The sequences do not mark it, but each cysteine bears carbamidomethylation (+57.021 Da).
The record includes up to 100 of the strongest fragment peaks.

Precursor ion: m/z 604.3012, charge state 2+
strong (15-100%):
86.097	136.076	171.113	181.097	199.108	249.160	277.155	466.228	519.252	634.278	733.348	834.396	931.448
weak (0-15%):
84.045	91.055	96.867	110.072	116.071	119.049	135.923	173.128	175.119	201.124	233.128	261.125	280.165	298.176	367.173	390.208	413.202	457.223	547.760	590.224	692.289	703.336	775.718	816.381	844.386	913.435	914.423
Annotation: y1 175.119 | y3 390.208 | y4 519.252 | y5 634.278 | y6 733.348 | y7 834.396 | y8 931.448 | y8++ 466.228 | y9++ 547.760 | b2 277.155 | y7-H2O 816.381 | y8-H2O 913.435 | y8-H2O++ 457.223 | b8-H2O 914.423 | a2 249.160 | int PT-CO 171.113 | int TV-CO 173.128 | int PT-H2O 181.097 | int PT 199.108 | int TV 201.124 | int YP-CO 233.128 | int YP 261.125 | int PTV-H2O 280.165 | int PTV 298.176 | int PTVD 413.202 | Imm-E-H2O 84.045 | Imm-L/I 86.097 | Imm-Y 136.076
Shortlist:
1. IYPTVDENTR, 99%
Formula: C52H82N14O19; Precursor mass error: -0.2 ppm; Explained intensity: 95%

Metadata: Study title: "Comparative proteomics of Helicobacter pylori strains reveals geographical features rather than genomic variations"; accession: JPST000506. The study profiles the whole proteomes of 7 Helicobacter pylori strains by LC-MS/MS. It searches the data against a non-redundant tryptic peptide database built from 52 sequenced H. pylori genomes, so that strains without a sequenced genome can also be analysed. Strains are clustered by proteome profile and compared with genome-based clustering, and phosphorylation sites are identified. The sample: organism: Helicobacter pylori. Digest: trypsin.